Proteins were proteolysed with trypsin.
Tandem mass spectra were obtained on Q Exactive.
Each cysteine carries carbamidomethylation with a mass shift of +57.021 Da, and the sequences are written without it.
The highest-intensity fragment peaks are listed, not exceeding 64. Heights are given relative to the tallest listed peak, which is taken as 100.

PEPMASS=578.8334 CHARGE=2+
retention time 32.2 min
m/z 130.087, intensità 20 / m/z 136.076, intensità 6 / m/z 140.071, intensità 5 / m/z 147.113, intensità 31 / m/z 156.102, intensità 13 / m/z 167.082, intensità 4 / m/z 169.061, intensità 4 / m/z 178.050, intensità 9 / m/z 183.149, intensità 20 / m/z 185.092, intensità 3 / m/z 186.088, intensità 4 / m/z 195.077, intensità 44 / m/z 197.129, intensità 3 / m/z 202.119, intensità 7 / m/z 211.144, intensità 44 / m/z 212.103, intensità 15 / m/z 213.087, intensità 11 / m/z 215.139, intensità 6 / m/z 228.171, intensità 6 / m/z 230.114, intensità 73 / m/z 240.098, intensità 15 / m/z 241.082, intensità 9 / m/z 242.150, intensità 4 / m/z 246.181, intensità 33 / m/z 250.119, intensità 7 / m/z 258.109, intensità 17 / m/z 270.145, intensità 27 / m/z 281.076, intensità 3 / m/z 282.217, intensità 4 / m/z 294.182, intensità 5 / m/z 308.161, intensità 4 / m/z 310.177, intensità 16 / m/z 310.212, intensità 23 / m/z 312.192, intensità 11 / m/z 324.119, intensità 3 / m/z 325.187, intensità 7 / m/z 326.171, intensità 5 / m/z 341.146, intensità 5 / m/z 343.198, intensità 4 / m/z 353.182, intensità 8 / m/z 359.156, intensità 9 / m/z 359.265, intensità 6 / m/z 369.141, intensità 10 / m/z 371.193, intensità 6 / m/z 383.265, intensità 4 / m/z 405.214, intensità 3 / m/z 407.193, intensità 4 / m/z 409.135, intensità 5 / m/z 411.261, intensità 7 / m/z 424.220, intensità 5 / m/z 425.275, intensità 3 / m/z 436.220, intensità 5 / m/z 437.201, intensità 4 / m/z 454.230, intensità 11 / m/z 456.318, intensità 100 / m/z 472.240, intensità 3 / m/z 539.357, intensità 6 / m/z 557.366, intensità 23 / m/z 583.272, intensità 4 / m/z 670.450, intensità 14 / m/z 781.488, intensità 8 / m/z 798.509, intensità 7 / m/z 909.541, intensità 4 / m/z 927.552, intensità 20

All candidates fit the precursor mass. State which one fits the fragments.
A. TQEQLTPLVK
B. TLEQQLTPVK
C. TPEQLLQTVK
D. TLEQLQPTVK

A: TQEQLTPLVK. Number of matched b and y ions: 10 for A, 5 for B, 2 for C and 4 for D.

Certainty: firm
Peak labels: y1 147.113 | y2 246.181 | y3 359.265 | y4 456.318 | y5 557.366 | y6 670.450 | y7 798.509 | y8 927.552 | b2 230.114 | b3 359.156 | y1-NH3 130.087 | y2-H2O 228.171 | y5-H2O 539.357 | y7-NH3 781.488 | y8-H2O 909.541 | b2-H2O 212.103 | b2-NH3 213.087 | b3-H2O 341.146 | b5-NH3 583.272 | a2 202.119 | int PL-CO 183.149 | int LT-H2O 197.129 | int PL 211.144 | int LT 215.139 | int QE-H2O 240.098 | int QL 242.150 | int QE 258.109 | int LTP-H2O 294.182 | int PLV 310.212 | int LTP 312.192 | int QLT-H2O 325.187 | int QLT 343.198 | int EQL-H2O 353.182 | int EQL 371.193 | int TPLV 411.261 | int LTPL 425.275 | int EQLT 472.240